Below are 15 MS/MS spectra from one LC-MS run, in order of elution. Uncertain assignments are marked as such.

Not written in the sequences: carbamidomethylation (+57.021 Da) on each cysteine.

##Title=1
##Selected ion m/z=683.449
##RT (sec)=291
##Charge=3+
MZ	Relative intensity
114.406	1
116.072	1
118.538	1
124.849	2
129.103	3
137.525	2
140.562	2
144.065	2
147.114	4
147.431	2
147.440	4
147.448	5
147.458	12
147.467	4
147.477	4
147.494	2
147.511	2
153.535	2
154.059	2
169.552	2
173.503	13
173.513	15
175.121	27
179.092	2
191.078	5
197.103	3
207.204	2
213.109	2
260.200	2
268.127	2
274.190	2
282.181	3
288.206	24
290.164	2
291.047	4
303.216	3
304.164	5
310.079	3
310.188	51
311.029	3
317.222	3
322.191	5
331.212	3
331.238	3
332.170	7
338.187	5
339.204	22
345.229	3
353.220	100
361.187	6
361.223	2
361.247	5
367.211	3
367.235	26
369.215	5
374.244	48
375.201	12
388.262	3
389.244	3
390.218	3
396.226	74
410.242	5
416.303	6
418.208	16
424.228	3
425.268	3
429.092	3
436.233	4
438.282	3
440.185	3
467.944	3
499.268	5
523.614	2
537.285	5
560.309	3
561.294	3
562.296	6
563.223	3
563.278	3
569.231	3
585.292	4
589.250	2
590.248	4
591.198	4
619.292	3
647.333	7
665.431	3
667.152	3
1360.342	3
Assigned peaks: nothing assigned
Sequences that fit: no confident match

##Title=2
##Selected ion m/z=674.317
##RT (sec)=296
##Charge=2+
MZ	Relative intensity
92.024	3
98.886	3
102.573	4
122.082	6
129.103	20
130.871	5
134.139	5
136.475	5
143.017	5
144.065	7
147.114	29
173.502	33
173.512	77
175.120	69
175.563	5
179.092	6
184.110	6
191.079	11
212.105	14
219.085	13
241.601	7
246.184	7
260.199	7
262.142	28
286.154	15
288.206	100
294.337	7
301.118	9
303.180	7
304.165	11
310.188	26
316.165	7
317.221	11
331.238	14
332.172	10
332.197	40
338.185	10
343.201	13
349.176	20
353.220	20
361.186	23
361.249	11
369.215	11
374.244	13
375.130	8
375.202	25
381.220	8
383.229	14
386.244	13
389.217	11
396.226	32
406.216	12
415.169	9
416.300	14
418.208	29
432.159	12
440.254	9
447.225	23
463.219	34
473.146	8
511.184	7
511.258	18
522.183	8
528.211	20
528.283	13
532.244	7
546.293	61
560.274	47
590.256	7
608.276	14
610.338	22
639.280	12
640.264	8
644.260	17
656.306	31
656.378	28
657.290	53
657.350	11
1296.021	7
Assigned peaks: nothing assigned
Sequences that fit: none found

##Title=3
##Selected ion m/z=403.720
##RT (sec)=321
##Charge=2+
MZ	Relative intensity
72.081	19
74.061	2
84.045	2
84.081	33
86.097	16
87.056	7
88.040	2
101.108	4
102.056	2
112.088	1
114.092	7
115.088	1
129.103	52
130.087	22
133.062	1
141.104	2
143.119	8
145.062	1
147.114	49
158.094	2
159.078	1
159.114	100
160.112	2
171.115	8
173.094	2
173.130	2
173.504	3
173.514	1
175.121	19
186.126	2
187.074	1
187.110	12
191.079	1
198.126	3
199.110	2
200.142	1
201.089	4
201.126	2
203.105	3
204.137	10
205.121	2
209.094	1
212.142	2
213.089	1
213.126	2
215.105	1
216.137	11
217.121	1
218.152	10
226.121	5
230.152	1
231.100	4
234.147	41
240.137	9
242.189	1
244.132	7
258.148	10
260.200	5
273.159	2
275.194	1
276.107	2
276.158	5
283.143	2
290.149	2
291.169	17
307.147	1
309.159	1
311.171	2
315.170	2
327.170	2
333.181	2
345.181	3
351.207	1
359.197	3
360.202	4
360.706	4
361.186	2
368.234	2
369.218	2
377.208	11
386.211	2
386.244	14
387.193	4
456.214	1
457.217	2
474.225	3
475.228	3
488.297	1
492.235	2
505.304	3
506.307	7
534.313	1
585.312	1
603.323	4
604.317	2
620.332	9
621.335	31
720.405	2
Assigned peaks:
* 147.11 = y1 +K
* 276.16 = y2 +E
* 377.21 = y3 +T
* 505.30 = y4 +K
* 620.33 = y5 +D
* 360.20 = y6^2 +V
* 187.11 = b2 +SV
* 129.10 = y1-18
* 130.09 = y1-17
* 258.15 = y2-18
* 359.20 = y3-18
* 159.11 = a2
* 327.17 = internal-DKT-18
* 345.18 = internal-DKT
* 474.23 = internal-DKTE
* 72.08 = imm V
* 74.06 = imm T
* 84.05 = imm E-18
* 84.08 = imm K-17
* 88.04 = imm D
* 101.11 = imm K
* 102.06 = imm E
Sequences that fit:
  SVDKTEK (confidence 99%)

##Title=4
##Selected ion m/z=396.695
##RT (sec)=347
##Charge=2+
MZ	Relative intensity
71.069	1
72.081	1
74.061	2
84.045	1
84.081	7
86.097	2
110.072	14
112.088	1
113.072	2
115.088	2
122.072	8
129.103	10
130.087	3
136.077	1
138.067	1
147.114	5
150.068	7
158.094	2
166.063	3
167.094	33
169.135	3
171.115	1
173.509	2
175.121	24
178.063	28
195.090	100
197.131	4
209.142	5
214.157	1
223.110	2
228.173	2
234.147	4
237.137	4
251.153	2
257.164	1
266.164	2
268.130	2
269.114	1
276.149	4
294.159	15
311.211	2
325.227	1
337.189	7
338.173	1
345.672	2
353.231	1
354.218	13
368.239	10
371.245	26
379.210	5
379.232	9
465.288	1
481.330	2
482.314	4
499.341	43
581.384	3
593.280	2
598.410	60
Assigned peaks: nothing assigned
Sequences that fit: unknown

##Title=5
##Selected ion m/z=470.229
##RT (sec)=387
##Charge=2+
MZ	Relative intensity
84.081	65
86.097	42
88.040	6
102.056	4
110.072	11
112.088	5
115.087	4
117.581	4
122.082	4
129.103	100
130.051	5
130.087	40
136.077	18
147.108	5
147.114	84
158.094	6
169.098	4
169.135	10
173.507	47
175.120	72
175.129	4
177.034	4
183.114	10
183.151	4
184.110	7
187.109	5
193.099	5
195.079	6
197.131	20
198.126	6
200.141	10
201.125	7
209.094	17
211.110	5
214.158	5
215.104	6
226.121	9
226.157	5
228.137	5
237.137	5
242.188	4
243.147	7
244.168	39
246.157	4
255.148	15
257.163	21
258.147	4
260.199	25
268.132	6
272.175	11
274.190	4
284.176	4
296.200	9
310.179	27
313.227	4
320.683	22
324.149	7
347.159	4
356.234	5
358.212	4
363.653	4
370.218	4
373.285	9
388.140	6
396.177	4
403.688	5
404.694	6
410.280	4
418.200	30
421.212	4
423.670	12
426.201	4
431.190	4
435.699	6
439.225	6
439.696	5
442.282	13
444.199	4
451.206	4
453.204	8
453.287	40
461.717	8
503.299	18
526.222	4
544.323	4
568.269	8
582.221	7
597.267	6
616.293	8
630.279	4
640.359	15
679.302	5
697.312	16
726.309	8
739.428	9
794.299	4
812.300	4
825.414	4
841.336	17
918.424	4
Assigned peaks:
* 147.11 = y1 +K
* 310.18 = y2 +Y
* 439.23 = y3 +E
* 568.27 = y4 +E
* 697.31 = y5 +E
* 825.41 = y6 +K
* 243.15 = b2 +NK
* 630.28 = b5 +EEE
* 129.10 = y1-18
* 130.09 = y1-17
* 421.21 = y3-18
* 679.30 = y5-18
* 404.69 = y6-17^2
* 226.12 = b2-17
* 461.72 = precursor-17^2
* 84.08 = imm K-17
* 102.06 = imm E
* 136.08 = imm Y
Sequences that fit:
  NKEEEYK (confidence 99%)

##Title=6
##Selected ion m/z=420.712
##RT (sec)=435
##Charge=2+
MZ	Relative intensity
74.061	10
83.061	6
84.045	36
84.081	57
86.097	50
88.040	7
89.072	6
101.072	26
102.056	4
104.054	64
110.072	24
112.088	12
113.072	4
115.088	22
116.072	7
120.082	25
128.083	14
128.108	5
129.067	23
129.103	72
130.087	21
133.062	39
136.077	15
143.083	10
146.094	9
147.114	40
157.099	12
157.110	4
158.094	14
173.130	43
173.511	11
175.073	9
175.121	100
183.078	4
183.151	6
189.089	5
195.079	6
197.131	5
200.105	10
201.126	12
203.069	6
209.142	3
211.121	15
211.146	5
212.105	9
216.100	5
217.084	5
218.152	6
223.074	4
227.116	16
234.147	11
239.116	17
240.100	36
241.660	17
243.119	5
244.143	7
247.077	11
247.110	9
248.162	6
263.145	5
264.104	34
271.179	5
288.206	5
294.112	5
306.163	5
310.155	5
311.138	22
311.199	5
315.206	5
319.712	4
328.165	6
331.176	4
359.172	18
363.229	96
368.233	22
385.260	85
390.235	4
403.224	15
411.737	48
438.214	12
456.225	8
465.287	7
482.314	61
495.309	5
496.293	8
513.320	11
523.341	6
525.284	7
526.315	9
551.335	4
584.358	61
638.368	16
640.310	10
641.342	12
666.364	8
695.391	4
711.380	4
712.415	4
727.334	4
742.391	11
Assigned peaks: nothing assigned
Sequences that fit: none found

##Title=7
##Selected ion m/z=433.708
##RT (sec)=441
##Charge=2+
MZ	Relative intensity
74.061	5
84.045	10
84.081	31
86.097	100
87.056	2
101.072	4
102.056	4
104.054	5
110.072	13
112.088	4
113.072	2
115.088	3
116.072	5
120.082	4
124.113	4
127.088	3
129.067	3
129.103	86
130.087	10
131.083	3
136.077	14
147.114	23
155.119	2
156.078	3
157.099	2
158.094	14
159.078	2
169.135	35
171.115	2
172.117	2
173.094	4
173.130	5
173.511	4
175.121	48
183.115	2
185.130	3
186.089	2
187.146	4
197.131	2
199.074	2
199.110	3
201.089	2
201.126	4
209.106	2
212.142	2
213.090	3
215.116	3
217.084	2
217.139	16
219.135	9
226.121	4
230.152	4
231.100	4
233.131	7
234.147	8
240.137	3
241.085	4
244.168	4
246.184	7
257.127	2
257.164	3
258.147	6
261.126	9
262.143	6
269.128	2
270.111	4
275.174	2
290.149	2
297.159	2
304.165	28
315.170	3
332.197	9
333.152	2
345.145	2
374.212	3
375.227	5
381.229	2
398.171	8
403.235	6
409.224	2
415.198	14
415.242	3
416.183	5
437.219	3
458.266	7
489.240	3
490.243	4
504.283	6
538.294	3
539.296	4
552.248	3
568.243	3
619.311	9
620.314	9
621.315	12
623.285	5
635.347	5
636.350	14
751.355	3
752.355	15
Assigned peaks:
* 175.12 = y1 +R
* 290.15 = y2 +D
* 437.22 = y3 +F
* 552.25 = y4 +D
* 623.29 = y5 +A
* 315.17 = b3 +DKA
* 158.09 = y1-17
* 226.12 = b2-18
* 297.16 = b3-18
* 84.08 = imm K-17
* 112.09 = imm R-17
* 120.08 = imm F
Sequences that fit:
  DKADFDR (confidence 90%)

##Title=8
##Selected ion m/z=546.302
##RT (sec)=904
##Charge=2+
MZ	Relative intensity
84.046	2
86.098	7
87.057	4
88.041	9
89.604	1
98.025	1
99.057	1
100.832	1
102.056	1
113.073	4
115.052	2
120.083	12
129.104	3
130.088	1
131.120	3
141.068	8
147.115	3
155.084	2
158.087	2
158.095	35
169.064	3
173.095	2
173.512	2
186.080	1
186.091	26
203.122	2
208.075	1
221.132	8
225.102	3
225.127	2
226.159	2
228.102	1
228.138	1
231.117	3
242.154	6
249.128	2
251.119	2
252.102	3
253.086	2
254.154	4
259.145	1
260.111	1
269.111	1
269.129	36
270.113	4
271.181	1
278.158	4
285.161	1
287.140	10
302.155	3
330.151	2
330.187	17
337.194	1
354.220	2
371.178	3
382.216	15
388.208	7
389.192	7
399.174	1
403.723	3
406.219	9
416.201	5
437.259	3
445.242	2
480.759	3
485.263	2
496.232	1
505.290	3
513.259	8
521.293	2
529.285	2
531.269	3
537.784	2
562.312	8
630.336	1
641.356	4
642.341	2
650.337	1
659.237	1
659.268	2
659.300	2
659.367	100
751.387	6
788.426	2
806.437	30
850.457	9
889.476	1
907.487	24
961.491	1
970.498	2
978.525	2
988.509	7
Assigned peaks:
* 521.29 = y4
* 650.34 = y5 +E
* 751.39 = y6 +T
* 850.46 = y7 +V
* 978.53 = y8 +Q
* 242.15 = b2 +LQ
* 158.10 = y1-17
* 961.49 = y8-17
* 480.76 = y8-18^2
* 225.13 = b2-17
* 84.05 = imm E-18
* 86.10 = imm L/I
* 102.06 = imm E
* 120.08 = imm F
Sequences that fit:
  LQVTEFAQR (confidence 98%)

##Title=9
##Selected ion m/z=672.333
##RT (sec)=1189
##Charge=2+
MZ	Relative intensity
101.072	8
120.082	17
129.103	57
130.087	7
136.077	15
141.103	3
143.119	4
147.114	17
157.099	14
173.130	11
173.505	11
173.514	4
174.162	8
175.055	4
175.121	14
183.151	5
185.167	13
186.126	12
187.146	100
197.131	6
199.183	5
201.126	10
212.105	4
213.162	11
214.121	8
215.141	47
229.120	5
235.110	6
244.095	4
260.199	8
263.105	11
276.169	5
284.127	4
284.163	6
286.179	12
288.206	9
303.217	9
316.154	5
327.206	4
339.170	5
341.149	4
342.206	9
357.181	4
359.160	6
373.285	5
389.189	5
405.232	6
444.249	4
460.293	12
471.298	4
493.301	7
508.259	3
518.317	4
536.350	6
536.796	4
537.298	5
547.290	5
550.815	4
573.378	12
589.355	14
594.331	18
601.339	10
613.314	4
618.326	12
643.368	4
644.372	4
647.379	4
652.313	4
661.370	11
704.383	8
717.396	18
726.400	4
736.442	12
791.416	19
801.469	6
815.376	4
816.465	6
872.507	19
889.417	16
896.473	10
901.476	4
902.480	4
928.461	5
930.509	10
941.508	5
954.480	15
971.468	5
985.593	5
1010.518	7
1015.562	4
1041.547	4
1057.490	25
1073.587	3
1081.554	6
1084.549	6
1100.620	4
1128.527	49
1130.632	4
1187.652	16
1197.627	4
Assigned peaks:
* 175.12 = y1 +R
* 276.17 = y2 +T
* 460.29 = y4 +AI
* 573.38 = y5 +I
* 736.44 = y6 +Y
* 896.47 = y7 +C
* 1010.52 = y8 +N
* 1081.55 = y9 +A
* 263.11 = b2 +FD
* 235.11 = a2
* 120.08 = imm F
* 136.08 = imm Y
Sequences that fit:
  FDANCYIAITR (confidence 90%)

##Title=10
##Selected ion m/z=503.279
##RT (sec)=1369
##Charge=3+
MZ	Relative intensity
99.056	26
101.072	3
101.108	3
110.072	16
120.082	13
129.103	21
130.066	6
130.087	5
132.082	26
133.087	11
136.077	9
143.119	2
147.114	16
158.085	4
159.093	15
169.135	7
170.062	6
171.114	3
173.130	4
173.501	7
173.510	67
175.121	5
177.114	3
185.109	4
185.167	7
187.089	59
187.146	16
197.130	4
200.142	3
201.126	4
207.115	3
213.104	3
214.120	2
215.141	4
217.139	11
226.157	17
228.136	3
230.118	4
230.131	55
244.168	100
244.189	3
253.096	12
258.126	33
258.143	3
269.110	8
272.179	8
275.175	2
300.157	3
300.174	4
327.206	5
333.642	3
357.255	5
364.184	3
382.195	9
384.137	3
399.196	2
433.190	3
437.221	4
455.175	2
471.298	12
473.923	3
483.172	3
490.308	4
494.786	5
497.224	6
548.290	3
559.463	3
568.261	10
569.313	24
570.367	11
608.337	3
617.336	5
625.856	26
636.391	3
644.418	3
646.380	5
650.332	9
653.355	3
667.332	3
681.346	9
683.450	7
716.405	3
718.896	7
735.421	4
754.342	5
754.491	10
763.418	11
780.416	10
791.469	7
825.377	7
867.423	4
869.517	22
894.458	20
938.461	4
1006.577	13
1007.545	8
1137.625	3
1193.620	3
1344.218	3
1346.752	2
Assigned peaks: nothing assigned
Sequences that fit: unassigned

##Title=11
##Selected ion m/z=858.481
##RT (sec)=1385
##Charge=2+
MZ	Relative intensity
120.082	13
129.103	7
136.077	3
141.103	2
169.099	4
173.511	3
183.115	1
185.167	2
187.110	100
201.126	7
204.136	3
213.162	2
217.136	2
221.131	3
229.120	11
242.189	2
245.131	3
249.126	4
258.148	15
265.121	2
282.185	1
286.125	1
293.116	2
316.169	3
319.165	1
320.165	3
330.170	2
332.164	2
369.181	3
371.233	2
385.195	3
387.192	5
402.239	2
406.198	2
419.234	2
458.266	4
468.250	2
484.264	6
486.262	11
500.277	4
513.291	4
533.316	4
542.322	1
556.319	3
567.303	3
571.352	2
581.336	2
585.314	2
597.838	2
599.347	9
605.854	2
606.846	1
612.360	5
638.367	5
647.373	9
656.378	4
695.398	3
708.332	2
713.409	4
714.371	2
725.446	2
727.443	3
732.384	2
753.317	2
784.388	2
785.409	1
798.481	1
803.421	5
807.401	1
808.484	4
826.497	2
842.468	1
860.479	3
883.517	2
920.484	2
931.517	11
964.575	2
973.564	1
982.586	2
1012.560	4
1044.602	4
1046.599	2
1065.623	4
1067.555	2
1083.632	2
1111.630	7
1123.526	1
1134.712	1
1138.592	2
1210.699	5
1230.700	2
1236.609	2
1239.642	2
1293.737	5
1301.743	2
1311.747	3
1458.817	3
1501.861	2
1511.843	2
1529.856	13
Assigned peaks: nothing assigned
Sequences that fit: not identified

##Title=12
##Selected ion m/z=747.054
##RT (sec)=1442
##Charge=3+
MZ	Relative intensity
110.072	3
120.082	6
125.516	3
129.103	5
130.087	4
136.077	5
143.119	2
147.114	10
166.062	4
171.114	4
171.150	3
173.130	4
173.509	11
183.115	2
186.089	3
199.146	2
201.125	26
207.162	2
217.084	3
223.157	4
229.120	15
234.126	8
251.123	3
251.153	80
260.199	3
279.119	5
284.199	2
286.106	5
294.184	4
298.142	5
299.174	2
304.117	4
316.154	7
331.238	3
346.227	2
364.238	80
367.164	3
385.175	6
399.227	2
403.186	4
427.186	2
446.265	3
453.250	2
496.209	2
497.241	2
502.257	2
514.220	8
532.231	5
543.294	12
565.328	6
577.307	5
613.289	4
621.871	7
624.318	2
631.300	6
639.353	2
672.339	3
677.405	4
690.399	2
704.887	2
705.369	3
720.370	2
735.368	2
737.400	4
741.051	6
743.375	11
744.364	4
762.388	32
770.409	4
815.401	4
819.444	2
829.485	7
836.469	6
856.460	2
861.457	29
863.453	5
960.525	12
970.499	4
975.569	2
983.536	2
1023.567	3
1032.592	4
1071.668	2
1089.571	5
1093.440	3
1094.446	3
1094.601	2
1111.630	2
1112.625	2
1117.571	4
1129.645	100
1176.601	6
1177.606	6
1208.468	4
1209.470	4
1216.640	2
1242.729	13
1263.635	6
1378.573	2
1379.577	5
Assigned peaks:
* 147.11 = y1 +K
* 829.49 = y8
* 1023.57 = y10 +GH
* 1094.60 = y11 +A
* 704.89 = y14^2 +QSV
* 770.41 = y15^2 +M
* 863.45 = y16^2 +W
* 186.09 = b2 +QG
* 299.17 = b3 +L
* 129.10 = y1-18
* 130.09 = y1-17
* 497.24 = b5-17
* 741.05 = precursor-18^3
* 110.07 = imm H
Sequences that fit:
  QGLNTWMQSVAGHPLLQSGSK (confidence 90%)

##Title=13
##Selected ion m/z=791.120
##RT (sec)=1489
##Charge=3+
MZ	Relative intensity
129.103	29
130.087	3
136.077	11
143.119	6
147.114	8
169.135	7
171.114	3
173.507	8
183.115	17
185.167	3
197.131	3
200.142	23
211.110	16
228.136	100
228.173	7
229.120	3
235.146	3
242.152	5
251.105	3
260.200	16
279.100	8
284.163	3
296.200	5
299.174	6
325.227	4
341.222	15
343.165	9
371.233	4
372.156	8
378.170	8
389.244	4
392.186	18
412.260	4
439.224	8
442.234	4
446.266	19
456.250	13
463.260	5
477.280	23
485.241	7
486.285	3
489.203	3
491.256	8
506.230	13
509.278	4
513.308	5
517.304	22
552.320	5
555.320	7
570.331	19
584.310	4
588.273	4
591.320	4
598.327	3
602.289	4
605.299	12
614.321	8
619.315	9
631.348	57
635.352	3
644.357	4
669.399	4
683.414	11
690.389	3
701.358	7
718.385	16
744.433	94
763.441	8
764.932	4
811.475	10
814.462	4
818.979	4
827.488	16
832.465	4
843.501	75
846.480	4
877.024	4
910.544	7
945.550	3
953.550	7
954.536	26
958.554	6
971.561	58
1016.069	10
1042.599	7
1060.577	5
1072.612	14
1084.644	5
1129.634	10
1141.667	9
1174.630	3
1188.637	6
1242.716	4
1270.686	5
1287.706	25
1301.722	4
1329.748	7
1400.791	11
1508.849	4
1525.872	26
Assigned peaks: nothing assigned
Sequences that fit: not identified

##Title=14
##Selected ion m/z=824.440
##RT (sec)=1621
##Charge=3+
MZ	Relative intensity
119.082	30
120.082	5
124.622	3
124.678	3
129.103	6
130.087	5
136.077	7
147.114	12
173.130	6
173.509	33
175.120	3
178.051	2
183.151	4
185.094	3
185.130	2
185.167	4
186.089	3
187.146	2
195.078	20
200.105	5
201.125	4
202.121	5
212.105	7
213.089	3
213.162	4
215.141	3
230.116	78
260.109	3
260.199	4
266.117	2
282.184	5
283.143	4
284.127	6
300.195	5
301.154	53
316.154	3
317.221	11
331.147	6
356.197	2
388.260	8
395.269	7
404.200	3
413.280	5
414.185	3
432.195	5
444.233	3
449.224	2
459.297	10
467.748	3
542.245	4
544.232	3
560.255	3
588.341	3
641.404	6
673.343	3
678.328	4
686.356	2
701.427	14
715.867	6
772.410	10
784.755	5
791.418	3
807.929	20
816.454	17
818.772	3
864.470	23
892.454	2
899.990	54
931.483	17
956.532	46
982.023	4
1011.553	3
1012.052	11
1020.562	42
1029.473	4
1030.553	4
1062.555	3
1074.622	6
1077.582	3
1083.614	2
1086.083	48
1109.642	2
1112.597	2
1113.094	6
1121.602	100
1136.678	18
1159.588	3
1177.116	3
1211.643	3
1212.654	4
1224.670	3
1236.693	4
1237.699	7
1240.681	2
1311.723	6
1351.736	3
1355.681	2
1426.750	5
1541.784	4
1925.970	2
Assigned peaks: nothing assigned
Sequences that fit: no confident match

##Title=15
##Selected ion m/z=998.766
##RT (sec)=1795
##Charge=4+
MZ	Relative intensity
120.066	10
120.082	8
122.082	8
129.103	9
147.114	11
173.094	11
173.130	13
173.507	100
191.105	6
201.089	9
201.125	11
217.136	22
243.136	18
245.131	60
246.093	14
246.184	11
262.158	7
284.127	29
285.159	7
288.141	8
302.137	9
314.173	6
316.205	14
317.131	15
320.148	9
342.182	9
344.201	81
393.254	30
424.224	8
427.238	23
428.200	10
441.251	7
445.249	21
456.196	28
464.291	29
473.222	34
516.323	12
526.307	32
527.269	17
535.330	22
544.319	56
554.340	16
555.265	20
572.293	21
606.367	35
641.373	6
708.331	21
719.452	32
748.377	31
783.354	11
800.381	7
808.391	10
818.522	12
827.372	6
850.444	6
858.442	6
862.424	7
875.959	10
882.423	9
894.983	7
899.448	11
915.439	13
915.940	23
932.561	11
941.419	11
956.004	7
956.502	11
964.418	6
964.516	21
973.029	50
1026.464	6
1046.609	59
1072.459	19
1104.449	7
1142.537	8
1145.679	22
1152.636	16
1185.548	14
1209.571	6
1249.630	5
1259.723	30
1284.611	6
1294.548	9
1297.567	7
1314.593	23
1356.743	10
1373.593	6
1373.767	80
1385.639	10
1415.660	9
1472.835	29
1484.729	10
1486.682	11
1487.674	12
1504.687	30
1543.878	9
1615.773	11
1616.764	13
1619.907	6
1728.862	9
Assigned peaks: nothing assigned
Sequences that fit: unassigned

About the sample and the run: The origin of the sample is Saccharomyces cerevisiae. Recorded for this sample: method: nano C18 LC, Orbitrap Fusion DDA, label-free. Enzymatic digestion was performed using trypsin. How were the ions fragmented? By HCD.